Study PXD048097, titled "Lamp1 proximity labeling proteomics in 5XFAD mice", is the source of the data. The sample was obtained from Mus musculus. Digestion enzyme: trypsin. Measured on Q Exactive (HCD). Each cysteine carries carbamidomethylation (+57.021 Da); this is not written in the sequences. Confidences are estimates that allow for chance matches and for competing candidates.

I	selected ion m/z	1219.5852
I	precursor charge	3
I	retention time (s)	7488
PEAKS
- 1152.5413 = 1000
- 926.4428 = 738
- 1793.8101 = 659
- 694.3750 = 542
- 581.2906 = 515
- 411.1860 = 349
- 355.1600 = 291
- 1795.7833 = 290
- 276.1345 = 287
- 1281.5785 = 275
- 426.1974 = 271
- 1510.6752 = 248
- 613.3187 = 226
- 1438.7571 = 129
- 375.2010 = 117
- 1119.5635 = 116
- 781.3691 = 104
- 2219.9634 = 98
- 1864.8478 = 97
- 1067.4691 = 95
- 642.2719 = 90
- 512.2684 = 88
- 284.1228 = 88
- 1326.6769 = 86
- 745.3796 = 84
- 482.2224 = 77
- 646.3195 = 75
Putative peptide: FQVAVEAPPTDAVLPQEAPADTQEPEPTDTTTYK
Match confidence: 90%
Mods: none
Formula: C161H246N38O59
Theoretical neutral mass: 3655.7417 Da
Precursor mass error: -2.2 ppm
Backbone bonds with an ion: 12 of 33
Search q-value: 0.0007
Organism: Mus musculus
Neutral mass: 3655.734 Da
Fragment ions: b2 276.13 | internal-PAD 284.12 | internal-PQE 355.16 | b3 375.20 | internal-PPTD 411.19 | internal-PQEA 426.20 | internal-PPTDA 482.22 | y4 512.27 | internal-PPTDAV 581.29 | y5 613.32 | internal-PADTQE 642.27 | b7 745.38 | y8 926.44 | y10 1152.54 | y11 1281.58 | b14 1438.76 | y13 1510.68 | y16 1793.81 | y17 1864.85